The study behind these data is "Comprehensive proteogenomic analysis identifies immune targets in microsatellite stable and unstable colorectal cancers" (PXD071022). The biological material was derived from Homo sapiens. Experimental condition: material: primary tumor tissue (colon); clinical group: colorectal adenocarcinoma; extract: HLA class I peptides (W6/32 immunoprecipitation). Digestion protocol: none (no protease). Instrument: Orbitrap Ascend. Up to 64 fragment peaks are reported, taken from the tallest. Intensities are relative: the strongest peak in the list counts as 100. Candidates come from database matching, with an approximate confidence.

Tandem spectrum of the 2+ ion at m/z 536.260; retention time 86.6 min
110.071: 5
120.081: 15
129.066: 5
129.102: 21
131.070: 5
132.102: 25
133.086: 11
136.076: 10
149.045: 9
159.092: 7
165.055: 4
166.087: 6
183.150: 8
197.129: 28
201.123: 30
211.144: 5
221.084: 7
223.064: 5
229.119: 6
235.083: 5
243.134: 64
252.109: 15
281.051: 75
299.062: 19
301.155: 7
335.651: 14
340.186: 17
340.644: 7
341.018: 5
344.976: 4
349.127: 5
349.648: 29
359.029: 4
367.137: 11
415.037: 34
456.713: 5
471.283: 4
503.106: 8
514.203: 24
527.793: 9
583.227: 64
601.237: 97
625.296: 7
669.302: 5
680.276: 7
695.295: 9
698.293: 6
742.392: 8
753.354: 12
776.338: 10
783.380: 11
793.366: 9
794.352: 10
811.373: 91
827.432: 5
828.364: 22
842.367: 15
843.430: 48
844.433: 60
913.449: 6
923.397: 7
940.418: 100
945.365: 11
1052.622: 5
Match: NHDFSPLEI
Probability: 99%
Modified residues: none
Elemental formula: C48H70N12O16
Theoretical neutral mass: 1070.5033 Da
Matched intensity: 53%
Protein: ER lumen protein-retaining receptor 2 (KDELR2, P33947)
Neutral mass: 1070.505 Da
Annotation: 132.102 [y1+] | 471.283 [y4+] | 252.109 [b2+] | 367.137 [b3+] | 514.203 [b4+] | 601.237 [b5+] | 698.293 [b6+] | 349.648 [b6++] | 811.373 [b7+] | 940.418 [b8+] | 243.134 [y2-H2O+] | 235.083 [b2-NH3+] | 349.127 [b3-H2O+] | 583.227 [b5-H2O+] | 680.276 [b6-H2O+] | 340.644 [b6-H2O++] | 793.366 [b7-H2O+] | 794.352 [b7-NH3+] | 923.397 [b8-NH3+] | 783.380 [a7+] | 183.150 [int PL-CO] | 211.144 [int PL] | 340.186 [int PLE] | 110.071 [immonium H] | 120.081 [immonium F]